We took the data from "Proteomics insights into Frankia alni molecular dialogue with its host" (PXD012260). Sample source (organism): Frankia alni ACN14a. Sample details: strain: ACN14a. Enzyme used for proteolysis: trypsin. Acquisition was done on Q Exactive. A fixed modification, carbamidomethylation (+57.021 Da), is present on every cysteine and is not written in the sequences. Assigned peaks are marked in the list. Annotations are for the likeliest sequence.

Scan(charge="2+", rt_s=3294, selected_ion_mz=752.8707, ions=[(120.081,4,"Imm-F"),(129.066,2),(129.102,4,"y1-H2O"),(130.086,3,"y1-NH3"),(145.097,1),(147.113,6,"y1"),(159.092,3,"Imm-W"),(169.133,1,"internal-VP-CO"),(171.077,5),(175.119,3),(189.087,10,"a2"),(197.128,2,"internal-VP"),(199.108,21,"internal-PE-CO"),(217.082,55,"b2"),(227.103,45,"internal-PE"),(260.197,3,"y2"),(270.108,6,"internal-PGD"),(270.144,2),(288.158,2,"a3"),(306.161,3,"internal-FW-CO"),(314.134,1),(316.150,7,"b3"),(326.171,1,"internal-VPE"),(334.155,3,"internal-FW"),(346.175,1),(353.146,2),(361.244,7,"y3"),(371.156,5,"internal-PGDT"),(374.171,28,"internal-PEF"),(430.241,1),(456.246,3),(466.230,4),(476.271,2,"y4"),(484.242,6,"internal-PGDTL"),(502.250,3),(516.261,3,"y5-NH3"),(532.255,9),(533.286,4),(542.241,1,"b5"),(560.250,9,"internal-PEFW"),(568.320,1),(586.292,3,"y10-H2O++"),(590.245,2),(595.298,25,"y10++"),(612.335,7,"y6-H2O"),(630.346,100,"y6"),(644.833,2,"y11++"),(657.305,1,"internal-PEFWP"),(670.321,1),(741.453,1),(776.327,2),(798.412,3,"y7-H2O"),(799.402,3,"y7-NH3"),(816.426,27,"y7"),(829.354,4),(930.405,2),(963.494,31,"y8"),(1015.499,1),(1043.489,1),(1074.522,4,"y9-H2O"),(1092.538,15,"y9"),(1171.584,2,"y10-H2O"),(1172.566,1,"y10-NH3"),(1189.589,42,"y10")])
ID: TDVPEFWPGDTLK, 0.99
Modifications: none
Formula: C70H101N15O22
Calculated monoisotopic mass: 1503.7246 Da
Precursor error: +1.5 ppm
Backbone bonds with an ion: 10 of 12
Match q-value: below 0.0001
Precursor neutral mass: 1503.727 Da
Order taken from the database: T1-D2, P8-G9